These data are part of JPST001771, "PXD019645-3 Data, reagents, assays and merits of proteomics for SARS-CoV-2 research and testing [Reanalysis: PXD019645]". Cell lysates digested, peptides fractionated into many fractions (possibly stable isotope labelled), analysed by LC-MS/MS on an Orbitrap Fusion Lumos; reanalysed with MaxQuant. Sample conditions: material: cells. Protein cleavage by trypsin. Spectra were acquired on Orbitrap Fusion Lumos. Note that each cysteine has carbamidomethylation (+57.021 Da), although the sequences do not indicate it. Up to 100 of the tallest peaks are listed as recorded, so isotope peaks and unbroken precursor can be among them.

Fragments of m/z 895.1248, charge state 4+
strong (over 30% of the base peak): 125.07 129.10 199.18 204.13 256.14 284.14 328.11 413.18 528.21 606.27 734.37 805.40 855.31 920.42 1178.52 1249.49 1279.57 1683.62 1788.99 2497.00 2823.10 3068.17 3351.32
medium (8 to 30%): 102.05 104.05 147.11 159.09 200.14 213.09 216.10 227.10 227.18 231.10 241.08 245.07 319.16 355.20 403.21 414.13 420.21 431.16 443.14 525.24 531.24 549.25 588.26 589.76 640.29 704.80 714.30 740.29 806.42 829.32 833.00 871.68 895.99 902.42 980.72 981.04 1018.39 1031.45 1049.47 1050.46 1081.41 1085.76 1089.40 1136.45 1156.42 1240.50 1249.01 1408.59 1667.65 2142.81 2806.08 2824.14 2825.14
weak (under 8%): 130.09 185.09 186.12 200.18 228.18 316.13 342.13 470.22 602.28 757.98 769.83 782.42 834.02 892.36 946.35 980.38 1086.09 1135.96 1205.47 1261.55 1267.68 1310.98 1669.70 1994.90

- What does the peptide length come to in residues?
  31 residues.

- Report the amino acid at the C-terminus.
  K, lysine.

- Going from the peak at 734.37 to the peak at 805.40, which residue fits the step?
  The step is 71.03; alanine (A) has residue mass 71.04 and matches it.

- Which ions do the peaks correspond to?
  y1 +K = 147.11; y2 +G = 204.13; y3 +D = 319.16; y4 +T = 420.21; y5 +E = 549.25; y6 +G = 606.27; y7 +K = 734.37; y8 +A = 805.40; y8^2 = 403.21; y9 +D = 920.42; y10 +E = 1049.47; y10^2 = 525.24; y11^2 +E = 589.76; y12 +T = 1279.57; y12^2 = 640.29; y13 +E = 1408.59; y13^2 = 704.80; y16^2 +DME = 892.36; y19 +DED = 2142.81; y20^2 +K = 1135.96; y22 +PE = 2497.00; y22^2 = 1249.01; y22^3 = 833.00; y26^3 = 980.38; y27 +E = 3068.17; y29 +PW = 3351.32; b2 +LL = 227.18; b10 = 1178.52; y1-H2O = 129.10; y1-NH3 = 130.09; y2-H2O = 186.12; y5-H2O = 531.24; y6-H2O = 588.26; y9-H2O = 902.42; y10-H2O = 1031.45; y12-H2O = 1261.55; y22-NH3^2 = 1240.50; y25-H2O = 2806.08; y29-NH3^2 = 1667.65; a2 = 199.18; internal DP-CO = 185.09; internal AK = 200.14; internal DP = 213.09; internal PE = 227.10; internal ET = 231.10; internal ED = 245.07; internal PW-CO = 256.14; internal PW = 284.14; internal WE = 316.13; internal DPD = 328.11; internal EDP = 342.13; internal PEK = 355.20; internal PWE = 413.18; internal WED = 431.16; internal DPDD = 443.14; internal DPEK = 470.22; internal PWED = 528.21; internal PWEDPD = 740.29; immonium E = 102.05; immonium M = 104.05; immonium W = 159.09; a2 13C = 200.18; b2 13C = 228.18

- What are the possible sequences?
  LLPWEDPDDPEKDEDDMEETEEDAKGETDGK - secure